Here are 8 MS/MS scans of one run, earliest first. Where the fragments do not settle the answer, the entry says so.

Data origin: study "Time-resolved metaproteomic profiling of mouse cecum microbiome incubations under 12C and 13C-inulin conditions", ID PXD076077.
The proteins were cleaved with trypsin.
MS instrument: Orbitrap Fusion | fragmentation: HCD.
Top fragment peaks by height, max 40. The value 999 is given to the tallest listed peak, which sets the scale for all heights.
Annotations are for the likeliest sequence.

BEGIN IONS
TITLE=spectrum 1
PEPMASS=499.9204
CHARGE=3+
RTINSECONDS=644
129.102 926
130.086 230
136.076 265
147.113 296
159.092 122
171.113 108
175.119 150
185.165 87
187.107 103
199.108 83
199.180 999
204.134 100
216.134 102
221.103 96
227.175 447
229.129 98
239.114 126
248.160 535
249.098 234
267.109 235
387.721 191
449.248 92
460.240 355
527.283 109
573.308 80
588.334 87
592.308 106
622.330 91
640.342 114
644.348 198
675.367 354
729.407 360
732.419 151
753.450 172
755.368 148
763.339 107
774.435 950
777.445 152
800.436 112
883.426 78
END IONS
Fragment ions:
y(1) +K: 147.113
y(2) +G: 204.134
y(8): 763.339
b(6): 622.330
y(1)-18: 129.102
y(1)-17: 130.086
y(2)-17: 187.107
b(4)-17^2: 199.108
Possible identities:
#1 KGEVHALMGENGAGK: 90%

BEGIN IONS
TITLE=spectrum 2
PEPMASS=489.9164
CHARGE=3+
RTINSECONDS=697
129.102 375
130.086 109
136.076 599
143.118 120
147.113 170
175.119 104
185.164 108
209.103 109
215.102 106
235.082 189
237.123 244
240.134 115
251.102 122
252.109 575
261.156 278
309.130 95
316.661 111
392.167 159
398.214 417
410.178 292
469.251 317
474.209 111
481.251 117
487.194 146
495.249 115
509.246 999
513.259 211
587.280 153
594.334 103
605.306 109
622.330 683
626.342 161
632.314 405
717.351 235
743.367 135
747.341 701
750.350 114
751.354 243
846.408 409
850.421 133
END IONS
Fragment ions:
y(1) +K: 147.113
y(2) +N: 261.156
y(3) +H: 398.214
y(4) +A: 469.251
y(5) +Y: 632.314
y(5)^2: 316.661
y(6) +D: 747.341
y(7) +V: 846.408
b(2) +NH: 252.109
b(3) +G: 309.130
b(4) +T: 410.178
b(5) +V: 509.246
b(6) +I: 622.330
y(1)-18: 129.102
y(1)-17: 130.086
b(2)-17: 235.082
b(4)-18: 392.167
b(6)-17: 605.306
a(5): 481.251
a(6): 594.334
internal AH: 209.103
internal VD: 215.102
internal DYAH: 487.194
Imm-Y: 136.076
Possible identities:
#1 NHGTVIVDYAHNK: 99%

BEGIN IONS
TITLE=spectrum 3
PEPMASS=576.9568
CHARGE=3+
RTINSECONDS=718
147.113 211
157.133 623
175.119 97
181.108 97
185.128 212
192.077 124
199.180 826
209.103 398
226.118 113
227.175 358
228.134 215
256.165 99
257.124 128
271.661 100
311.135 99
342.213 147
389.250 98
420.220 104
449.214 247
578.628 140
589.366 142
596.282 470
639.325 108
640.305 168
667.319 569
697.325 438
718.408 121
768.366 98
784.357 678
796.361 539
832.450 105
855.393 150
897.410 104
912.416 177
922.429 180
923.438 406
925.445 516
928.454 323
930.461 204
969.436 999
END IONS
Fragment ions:
y(1) +K: 147.113
y(3) +NK: 389.250
y(5) +TV: 589.366
y(6) +E: 718.408
y(7) +N: 832.450
b(3) +REY: 449.214
b(4) +F: 596.282
b(5) +A: 667.319
b(6) +E: 796.361
b(7) +T: 897.410
a(5): 639.325
a(6): 768.366
internal VNK: 342.213
Possible identities:
#1 REYFAETNETVNKK: 99%

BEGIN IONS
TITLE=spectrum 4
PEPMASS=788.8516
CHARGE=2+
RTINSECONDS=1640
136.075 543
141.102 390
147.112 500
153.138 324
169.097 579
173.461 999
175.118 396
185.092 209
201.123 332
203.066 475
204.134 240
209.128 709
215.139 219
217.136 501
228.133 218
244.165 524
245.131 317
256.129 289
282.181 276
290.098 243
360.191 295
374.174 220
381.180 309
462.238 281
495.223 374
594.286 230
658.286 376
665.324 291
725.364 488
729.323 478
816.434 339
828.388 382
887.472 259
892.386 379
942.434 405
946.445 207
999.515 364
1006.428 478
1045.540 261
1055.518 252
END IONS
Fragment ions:
y(1) +K: 147.112
y(3) +SM(ox): 381.180
y(4) +N: 495.223
y(5) +Y: 658.286
y(6) +A: 729.323
y(7) +Y: 892.386
y(8) +N: 1006.428
b(2) +SD: 203.066
b(3) +S: 290.098
y(5)-64: 594.286
y(6)-64: 665.324
y(7)-64: 828.388
y(8)-64: 942.434
y(9)-64: 1055.518
internal SPA: 256.129
internal PAL: 282.181
internal ALNY: 462.238
Imm-Y: 136.075
Possible identities:
#1 SDSPALNYAYNSM(ox)K: 99%

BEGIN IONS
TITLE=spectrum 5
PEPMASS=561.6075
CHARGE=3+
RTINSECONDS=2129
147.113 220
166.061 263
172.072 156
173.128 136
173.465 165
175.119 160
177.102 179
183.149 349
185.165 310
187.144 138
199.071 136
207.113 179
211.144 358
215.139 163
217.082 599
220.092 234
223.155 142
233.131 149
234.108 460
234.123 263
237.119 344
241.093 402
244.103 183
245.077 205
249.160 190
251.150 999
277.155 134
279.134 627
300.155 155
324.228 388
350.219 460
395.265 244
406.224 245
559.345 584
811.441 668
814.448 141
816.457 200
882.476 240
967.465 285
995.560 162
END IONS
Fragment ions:
y(1) +K: 147.113
y(7): 967.465
b(2) +DE: 245.077
y(2)-17: 277.155
a(2): 217.082
Possible identities:
#1 DEETLKPHEYFFK: 90%

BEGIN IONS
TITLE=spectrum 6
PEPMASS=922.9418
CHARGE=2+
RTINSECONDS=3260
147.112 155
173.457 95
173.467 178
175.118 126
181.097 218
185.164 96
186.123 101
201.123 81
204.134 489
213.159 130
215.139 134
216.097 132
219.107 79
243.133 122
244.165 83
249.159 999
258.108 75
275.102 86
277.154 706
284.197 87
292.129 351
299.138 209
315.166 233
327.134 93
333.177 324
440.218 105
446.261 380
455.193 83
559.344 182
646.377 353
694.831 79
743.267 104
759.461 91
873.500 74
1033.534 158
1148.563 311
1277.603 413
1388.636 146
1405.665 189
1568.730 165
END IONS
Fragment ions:
y(1) +K: 147.112
y(2) +G: 204.134
y(3) +E: 333.177
y(4) +L: 446.261
y(5) +L: 559.344
y(6) +S: 646.377
y(7) +L: 759.461
y(8) +N: 873.500
y(9) +C(cam): 1033.534
y(10) +D: 1148.563
y(11) +E: 1277.603
y(12) +Q: 1405.665
y(13) +Y: 1568.730
b(2) +IY: 277.154
b(3) +Y: 440.218
y(2)-18: 186.123
y(3)-18: 315.166
y(12)-17: 1388.636
a(2): 249.159
internal LS: 201.123
internal LE-28: 215.139
internal LE: 243.133
internal QE: 258.108
internal YQ: 292.129
internal YY-28: 299.138
internal YY: 327.134
internal YYQ: 455.193
Possible identities:
#1 IYYQEDC(cam)NLSLLEGK: 99%

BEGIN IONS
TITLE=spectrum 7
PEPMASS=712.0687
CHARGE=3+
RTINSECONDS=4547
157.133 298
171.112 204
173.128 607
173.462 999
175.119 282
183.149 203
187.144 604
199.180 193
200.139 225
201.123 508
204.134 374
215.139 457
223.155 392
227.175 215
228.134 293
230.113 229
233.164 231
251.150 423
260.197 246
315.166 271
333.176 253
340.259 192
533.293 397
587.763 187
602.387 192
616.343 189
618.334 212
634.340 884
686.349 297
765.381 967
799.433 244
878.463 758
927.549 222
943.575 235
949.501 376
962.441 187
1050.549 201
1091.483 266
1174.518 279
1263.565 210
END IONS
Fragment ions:
y(2) +LK: 260.197
y(5) +ITQ: 602.387
y(8) +DLI: 943.575
b(2) +HL: 251.150
a(2): 223.155
Possible identities:
#1 HLNLPIDEMKDLIITQLK: 60%

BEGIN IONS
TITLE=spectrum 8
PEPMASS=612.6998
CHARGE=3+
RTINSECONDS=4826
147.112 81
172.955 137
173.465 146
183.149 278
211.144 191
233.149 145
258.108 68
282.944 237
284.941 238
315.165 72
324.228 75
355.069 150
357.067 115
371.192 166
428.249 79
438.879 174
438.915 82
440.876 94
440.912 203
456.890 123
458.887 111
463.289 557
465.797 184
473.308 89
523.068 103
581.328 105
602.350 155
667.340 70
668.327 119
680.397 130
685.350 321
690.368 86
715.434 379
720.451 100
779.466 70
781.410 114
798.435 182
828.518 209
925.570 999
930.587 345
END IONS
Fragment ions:
y(1) +K: 147.112
y(4) +QVV: 473.308
y(5) +E: 602.350
y(6) +L: 715.434
y(7) +L: 828.518
y(8) +P: 925.570
y(8)^2: 463.289
b(3) +ISN: 315.165
b(4) +I: 428.249
b(6) +QE: 685.350
b(7) +I: 798.435
b(6)-18: 667.340
b(6)-17: 668.327
b(7)-17: 781.410
internal LP-28: 183.149
internal LP: 211.144
internal QE: 258.108
internal ILP: 324.228
internal IQE: 371.192
internal PLLEQ: 581.328
internal PLLEQV: 680.397
Possible identities:
#1 ISNIQEILPLLEQVVK: 99%